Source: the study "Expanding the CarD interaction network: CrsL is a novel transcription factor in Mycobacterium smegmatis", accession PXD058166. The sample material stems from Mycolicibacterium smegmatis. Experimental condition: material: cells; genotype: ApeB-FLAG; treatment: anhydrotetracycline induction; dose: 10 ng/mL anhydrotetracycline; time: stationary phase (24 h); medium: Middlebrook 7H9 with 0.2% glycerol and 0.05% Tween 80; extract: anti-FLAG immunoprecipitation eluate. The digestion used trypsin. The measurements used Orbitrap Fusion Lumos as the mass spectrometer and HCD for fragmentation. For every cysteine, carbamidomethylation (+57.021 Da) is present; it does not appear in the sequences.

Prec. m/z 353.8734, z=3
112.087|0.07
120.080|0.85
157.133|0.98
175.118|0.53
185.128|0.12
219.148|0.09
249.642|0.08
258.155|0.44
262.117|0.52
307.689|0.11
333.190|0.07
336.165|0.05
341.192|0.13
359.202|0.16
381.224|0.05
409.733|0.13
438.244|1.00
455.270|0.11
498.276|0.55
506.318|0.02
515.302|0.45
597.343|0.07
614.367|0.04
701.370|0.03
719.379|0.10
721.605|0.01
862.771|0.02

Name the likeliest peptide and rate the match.
ALGGFVPSRR - secure, 99%

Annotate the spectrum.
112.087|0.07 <imm(R-NH3)>
120.080|0.85 <imm(F)>
157.133|0.98 <a2>
175.118|0.53 <y1>
185.128|0.12 <b2>
219.148|0.09 <none>
249.642|0.08 <y4-NH3(2+)>
258.155|0.44 <y4(2+)>
262.117|0.52 <internal-GGF>
307.689|0.11 <y5(2+)>
333.190|0.07 <none>
336.165|0.05 <none>
341.192|0.13 <internal-PSR>
359.202|0.16 <none>
381.224|0.05 <y6(2+)>
409.733|0.13 <y7(2+)>
438.244|1.00 <y8(2+)>
455.270|0.11 <none>
498.276|0.55 <y4-NH3>
506.318|0.02 <none>
515.302|0.45 <y4>
597.343|0.07 <y5-NH3>
614.367|0.04 <y5>
701.370|0.03 <none>
719.379|0.10 <none>
721.605|0.01 <none>
862.771|0.02 <none>

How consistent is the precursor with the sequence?
Using the theoretical m/z of 353.8734, one obtains an error of -0.1 ppm.

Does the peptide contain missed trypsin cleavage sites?
Yes, 1; the enzyme did not cut after R9.